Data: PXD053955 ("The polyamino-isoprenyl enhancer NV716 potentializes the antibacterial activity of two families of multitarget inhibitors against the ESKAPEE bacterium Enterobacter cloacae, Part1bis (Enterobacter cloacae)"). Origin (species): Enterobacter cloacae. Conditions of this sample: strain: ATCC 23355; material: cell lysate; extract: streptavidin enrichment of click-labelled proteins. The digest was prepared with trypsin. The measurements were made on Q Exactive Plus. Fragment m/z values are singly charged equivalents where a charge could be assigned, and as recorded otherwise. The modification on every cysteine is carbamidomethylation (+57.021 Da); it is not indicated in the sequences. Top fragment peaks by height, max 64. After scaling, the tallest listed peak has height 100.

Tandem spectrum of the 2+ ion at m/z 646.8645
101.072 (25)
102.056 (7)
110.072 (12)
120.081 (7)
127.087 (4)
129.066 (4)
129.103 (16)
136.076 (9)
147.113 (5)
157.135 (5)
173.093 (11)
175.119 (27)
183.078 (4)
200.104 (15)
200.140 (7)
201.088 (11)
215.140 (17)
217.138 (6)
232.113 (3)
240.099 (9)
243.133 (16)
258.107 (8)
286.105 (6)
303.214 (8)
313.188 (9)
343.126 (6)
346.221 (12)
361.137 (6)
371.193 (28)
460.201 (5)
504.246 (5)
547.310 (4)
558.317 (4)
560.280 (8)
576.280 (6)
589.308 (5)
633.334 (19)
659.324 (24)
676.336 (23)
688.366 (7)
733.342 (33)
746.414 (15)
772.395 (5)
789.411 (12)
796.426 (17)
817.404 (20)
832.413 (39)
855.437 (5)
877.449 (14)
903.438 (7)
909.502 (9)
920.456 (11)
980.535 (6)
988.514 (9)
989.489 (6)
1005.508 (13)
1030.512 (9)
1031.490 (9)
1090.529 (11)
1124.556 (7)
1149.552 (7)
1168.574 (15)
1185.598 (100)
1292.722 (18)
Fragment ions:
  101.07 imm. Q
  110.07 imm. H
  120.08 imm. F
  175.12 y1
  183.08 b2-NH3
  200.10 b2
  313.19 b3
  547.31 y9++
  558.32 y4
  796.43 y6
  909.50 y7
  980.54 y8
  1292.72 p
Suggested sequence: AQLAIHTFVHR
P(correct): 90%
Close rivals: none
Theoretical neutral mass: 1291.7149 Da
Error: -0.4 ppm
Explained intensity: 19%
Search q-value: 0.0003
Taxon: Enterobacter cloacae
Precursor neutral mass: 1291.714 Da